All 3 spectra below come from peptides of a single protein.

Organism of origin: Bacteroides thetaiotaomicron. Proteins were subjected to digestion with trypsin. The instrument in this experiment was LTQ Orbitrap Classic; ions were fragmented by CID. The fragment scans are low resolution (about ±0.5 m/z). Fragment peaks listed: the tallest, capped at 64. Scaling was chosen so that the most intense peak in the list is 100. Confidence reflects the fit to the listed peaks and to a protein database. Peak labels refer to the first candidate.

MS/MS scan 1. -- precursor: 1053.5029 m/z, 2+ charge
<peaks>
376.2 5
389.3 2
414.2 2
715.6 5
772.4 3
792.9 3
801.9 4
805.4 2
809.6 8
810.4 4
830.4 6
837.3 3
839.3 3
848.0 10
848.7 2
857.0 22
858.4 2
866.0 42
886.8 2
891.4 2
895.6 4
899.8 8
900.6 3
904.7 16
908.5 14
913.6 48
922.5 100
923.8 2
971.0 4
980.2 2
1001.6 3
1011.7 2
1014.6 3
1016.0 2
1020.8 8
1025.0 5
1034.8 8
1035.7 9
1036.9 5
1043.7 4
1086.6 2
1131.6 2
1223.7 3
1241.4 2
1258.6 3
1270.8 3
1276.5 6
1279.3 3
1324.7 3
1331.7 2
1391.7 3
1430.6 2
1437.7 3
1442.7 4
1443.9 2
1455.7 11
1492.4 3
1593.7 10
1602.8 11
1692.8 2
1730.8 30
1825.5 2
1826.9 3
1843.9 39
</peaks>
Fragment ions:
- 376.2: y3
- 1391.7: y11
- 1593.7: y13
- 1692.8: y14
- 904.7: y15(2+)
- 414.2: b5
- 830.4: b9
- 1086.6: b11
- 1223.7: b12
- 1324.7: b13
- 1455.7: b14
- 1602.8: b15
- 1730.8: b16
- 866.0: b16(2+)
- 1843.9: b17
- 922.5: b17(2+)
- 971.0: b18(2+)
- 1131.6: y9-NH3
- 1258.6: y10-H2O
- 1437.7: b14-H2O
- 857.0: b16-H2O(2+)
- 1826.9: b17-NH3
- 913.6: b17-H2O(2+)
Peptide candidates:
#1 IGAGDVTTDQQHTMFQLPF, 99%

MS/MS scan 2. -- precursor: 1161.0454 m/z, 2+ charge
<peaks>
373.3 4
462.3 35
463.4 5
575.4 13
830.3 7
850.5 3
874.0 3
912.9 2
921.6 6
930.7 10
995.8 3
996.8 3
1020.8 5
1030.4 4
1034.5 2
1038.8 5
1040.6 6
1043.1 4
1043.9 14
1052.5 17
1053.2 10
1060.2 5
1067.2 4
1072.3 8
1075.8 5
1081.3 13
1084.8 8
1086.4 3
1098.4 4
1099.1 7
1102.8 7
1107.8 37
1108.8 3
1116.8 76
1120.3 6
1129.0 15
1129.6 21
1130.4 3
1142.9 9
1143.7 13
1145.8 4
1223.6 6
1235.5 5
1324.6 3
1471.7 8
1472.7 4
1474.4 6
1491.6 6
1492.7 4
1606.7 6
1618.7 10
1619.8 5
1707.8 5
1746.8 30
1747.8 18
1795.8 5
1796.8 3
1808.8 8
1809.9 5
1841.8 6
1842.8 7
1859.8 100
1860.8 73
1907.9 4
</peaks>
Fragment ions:
- 462.3: y5
- 575.4: y6
- 850.5: y8
- 1098.4: y10
- 1235.5: y11
- 1491.6: y13
- 1606.7: y14
- 1707.8: y15
- 1808.8: y16
- 1907.9: y17
- 1040.6: y19(2+)
- 830.3: b9
- 1086.4: b11
- 1223.6: b12
- 1324.6: b13
- 1471.7: b14
- 1618.7: b15
- 1746.8: b16
- 1859.8: b17
- 930.7: b17(2+)
- 1052.5: b19(2+)
- 1081.3: b20(2+)
- 1116.8: b21(2+)
- 1841.8: b17-H2O
- 1107.8: b21-H2O(2+)
- 463.4: y5 M+1
- 1472.7: b14 M+1
- 1492.7: y13 M+1
- 1619.8: b15 M+1
- 1747.8: b16 M+1
- 1809.9: y16 M+1
- 1860.8: b17 M+1
Peptide candidates:
#1 IGAGDVTTDQQHTM[Oxidation]FQLPFGAA, 99%

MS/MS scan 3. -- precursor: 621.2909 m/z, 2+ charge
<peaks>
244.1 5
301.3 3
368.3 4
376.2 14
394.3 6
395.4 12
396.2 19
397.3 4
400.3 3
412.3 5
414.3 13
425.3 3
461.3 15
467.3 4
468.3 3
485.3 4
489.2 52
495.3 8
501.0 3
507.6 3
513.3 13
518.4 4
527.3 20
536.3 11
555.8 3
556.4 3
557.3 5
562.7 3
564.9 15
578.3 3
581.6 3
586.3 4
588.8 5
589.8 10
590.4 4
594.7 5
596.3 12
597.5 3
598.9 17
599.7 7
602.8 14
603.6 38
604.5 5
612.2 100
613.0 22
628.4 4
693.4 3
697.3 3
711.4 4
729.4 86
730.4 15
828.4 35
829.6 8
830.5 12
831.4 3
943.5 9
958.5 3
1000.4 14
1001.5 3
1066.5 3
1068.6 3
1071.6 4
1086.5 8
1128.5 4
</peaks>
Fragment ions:
- 412.3: y3
- 527.3: y4
- 628.4: y5
- 729.4: y6
- 828.4: y7
- 943.5: y8
- 1000.4: y9
- 1071.6: y10
- 536.3: y10(2+)
- 1128.5: y11
- 564.9: y11(2+)
- 414.3: b5
- 513.3: b6
- 830.5: b9
- 958.5: b10
- 1086.5: b11
- 394.3: y3-H2O
- 711.4: y6-H2O
- 396.2: b5-H2O
- 495.3: b6-H2O
- 596.3: b7-H2O
- 697.3: b8-H2O
- 1068.6: b11-H2O
- 485.3: a6
- 586.3: a7
- 612.2: precursor-H2O(2+)
- 397.3: b5-H2O M+1
- 597.5: b7-H2O M+1
- 730.4: y6 M+1
- 829.6: y7 M+1
- 831.4: b9 M+1
- 1001.5: y9 M+1
Peptide candidates:
#1 IGAGDVTTDQQH, 99%

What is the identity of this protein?
Porin family protein (DW011_12395, A0A0P0FET4).

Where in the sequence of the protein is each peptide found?
IGAGDVTTDQQH (92-103), IGAGDVTTDQQHTMFQLPF (92-110), IGAGDVTTDQQHTMFQLPFGAA (92-113).

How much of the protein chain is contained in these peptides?
11% of the sequence (22 out of 208 residues).